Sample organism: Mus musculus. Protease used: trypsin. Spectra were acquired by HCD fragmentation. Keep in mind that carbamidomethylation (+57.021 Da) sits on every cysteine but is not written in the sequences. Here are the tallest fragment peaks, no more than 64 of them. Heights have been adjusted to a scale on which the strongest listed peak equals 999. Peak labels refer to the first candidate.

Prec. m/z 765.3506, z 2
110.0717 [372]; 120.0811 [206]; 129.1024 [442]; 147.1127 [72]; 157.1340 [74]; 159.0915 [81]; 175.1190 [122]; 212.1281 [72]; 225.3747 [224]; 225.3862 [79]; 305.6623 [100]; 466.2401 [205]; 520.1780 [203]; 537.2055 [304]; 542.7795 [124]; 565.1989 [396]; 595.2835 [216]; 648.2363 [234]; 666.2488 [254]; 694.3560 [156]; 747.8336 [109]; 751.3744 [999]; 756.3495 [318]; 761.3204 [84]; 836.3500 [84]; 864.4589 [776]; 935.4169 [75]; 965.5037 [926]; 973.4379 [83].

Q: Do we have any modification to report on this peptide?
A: Yes. Reportable: cyclisation to pyroglutamate on the N-terminus.

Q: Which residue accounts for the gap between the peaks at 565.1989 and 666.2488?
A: A difference of 101.0499 is observed; it matches threonine (T), residue mass 101.0477.

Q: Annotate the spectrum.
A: 175.1190 y_1 +R, 466.2401 y_4 +FGS, 595.2835 y_5 +E, 694.3560 y_6 +V, 751.3744 y_7 +G, 864.4589 y_8 +I, 965.5037 y_9 +T, 565.1989 b_5, 666.2488 b_6 +T, 836.3500 b_8 +IG, 935.4169 b_9 +V, 542.7795 y_10-H2O^2+, 648.2363 b_6-H2O, 761.3204 b_7-H2O, 537.2055 a_5, 756.3495 p-H2O^2+, 110.0717 immonium H, 120.0811 immonium F

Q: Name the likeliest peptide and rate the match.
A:
1) [Gln->pyro-Glu]-QDSNHTIGVEFGSR - almost certain, 99%